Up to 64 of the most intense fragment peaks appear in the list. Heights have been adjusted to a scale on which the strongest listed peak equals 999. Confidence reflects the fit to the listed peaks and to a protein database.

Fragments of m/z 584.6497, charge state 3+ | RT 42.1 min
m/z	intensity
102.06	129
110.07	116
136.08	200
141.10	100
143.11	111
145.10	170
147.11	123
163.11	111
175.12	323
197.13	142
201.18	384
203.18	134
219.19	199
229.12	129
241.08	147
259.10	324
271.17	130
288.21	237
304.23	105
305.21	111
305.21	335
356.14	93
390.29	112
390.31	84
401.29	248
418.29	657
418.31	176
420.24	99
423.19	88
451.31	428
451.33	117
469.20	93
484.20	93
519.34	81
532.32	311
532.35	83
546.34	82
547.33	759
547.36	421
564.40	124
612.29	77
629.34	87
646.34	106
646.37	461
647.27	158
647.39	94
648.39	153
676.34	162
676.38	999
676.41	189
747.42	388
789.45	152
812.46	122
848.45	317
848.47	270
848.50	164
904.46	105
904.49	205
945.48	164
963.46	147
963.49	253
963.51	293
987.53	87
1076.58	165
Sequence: (+304.21)-LEELDTTNMLLR - 0.99
Modifications: an iTRAQ 8-plex tag on the N-terminus
Elemental formula: C68[13C]7H130N19[15N]O25S
Monoisotopic mass: 1750.9442 Da
Error: -9.6 ppm
Matched intensity: 50%
Bonds covered: 11 of 11
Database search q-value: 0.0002
Precursor neutral mass: 1750.927 Da
Peak annotations: 175.12 y1, 229.12 int(LD), 271.17 y2-NH3, 288.21 y2, 305.21 cleaved tag, 390.29 a1, 401.29 y3, 418.29 b1, 519.34 a2, 532.32 y4, 547.33 b2, 629.34 y5-NH3, 646.37 y5, 648.39 a3, 676.38 b3, 747.42 y6, 848.47 y7, 904.49 b5, 945.48 y8-H2O, 963.49 y8, 987.53 b6-H2O, 1076.58 y9

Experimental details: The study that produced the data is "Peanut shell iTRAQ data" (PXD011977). The analysed material came from Arachis hypogaea. Experimental condition: run type: fraction series; material: shell; extract: high-pH reversed-phase peptide fraction; itraq channels: mixed treatment conditions. The proteins underwent trypsin digestion. Run on TripleTOF 5600.